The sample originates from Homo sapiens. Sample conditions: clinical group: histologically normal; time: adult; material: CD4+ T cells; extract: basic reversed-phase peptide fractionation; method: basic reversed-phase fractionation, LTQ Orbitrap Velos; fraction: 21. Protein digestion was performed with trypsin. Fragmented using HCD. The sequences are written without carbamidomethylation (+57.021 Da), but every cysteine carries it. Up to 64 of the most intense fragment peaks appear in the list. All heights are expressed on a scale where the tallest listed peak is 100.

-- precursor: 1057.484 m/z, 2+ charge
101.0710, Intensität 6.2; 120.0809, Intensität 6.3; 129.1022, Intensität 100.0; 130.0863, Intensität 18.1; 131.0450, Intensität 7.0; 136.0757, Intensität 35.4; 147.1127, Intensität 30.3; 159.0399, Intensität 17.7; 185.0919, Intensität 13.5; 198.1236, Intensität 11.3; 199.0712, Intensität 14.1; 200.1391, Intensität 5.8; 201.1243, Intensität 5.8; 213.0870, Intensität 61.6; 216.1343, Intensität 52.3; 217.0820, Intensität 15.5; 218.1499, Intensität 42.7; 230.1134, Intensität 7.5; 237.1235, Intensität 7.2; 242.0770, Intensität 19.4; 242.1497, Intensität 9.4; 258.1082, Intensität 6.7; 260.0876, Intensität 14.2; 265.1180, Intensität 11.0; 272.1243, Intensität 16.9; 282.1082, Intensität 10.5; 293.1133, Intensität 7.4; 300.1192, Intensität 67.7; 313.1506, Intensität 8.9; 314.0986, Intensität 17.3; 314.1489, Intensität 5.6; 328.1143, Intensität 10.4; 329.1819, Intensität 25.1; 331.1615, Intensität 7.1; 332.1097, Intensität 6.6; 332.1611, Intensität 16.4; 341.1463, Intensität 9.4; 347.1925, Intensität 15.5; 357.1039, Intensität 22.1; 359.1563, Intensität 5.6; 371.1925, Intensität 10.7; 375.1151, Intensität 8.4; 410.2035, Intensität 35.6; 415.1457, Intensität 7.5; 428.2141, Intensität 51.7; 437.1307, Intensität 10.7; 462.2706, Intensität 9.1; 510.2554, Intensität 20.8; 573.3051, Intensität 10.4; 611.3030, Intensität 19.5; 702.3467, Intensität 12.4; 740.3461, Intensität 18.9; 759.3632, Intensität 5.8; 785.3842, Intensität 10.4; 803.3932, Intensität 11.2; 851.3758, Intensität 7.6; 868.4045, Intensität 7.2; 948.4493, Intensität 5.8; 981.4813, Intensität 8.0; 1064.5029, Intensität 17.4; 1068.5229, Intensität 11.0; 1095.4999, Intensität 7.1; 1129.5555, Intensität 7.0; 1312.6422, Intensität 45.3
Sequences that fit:
- [Carbamyl]-DTDPDSKPFSLQETYEAK (firm, 99%)
Mods: carbamylation on the N-terminus | Molecular formula: C91H136N22O36 | Monoisotopic mass: 2112.9488 Da | Residues the ladder does not order: P4-K7, P8-F9
Fragment annotation: 147.1127 = y1, 218.1499 = y2, 347.1925 = y3, 510.2554 = y4, 611.3030 = y5, 740.3461 = y6, 868.4045 = y7, 981.4813 = y8, 1068.5229 = y9, 1312.6422 = y11, 159.0399 = b1, 260.0876 = b2, 375.1151 = b3, 129.1022 = y1-H2O, 130.0863 = y1-NH3, 200.1391 = y2-H2O, 201.1243 = y2-NH3, 329.1819 = y3-H2O, 851.3758 = y7-NH3, 242.0770 = b2-H2O, 357.1039 = b3-H2O, 131.0450 = a1, 282.1082 = int. PDS-H2O, 300.1192 = int. PDS, 313.1506 = int. DSK-H2O, 314.1489 = int. PFS-H2O, 328.1143 = int. DPD, 331.1615 = int. DSK, 332.1611 = int. PFS, 341.1463 = int. QET-H2O, 359.1563 = int. QET, 371.1925 = int. LQE, 415.1457 = int. DPDS, 428.2141 = int. PDSK, 573.3051 = int. PFSLQ, 702.3467 = int. PFSLQE, 101.0710 = immonium Q, 120.0809 = immonium F, 136.0757 = immonium Y